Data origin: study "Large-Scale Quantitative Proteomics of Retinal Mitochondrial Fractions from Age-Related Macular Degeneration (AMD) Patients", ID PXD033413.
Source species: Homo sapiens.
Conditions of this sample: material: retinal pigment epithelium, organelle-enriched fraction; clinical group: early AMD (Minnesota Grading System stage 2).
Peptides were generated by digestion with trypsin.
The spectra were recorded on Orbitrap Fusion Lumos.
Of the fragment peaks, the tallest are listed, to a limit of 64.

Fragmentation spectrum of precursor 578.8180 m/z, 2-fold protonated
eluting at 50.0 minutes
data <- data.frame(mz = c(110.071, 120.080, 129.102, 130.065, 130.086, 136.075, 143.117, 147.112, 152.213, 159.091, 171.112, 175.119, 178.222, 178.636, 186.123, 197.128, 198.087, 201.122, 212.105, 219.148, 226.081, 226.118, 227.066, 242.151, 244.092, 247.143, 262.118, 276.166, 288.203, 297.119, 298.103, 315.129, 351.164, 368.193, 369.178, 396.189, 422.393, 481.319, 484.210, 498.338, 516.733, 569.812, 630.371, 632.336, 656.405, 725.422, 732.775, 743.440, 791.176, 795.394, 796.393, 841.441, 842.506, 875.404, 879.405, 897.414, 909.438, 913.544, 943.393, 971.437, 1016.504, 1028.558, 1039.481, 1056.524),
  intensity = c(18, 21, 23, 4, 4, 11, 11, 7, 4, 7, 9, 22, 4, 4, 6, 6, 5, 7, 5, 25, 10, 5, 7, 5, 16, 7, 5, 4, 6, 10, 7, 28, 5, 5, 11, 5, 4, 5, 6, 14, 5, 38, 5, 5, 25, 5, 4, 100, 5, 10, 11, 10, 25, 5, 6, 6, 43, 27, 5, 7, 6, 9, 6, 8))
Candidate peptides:
- QDAVSGTPLLR [0.99]
PTMs: none | Chemical formula: C49H85N15O17 | Calculated monoisotopic mass: 1155.6248 Da | Mass error: -2.9 ppm | Matched intensity: 49% | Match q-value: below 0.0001 | Protein: Piezo-type mechanosensitive ion channel component 1 (PIEZO1, Q92508) | Taxon: Homo sapiens | Neutral mass: 1155.621 Da | Order not fixed by the main ion series: Q1-D2, G6-T7, P8-L9
Matched peaks: 143.117 = int. AV-CO, 171.112 = int. AV, 175.119 = y1, 226.081 = b2-H2O, 227.066 = b2-NH3, 244.092 = b2, 288.203 = y2, 297.119 = b3-H2O, 298.103 = b3-NH3, 315.129 = b3, 396.189 = b4-H2O, 498.338 = y4, 569.812 = parent-H2O^2+, 656.405 = y6, 725.422 = y7-H2O, 743.440 = y7, 842.506 = y8, 913.544 = y9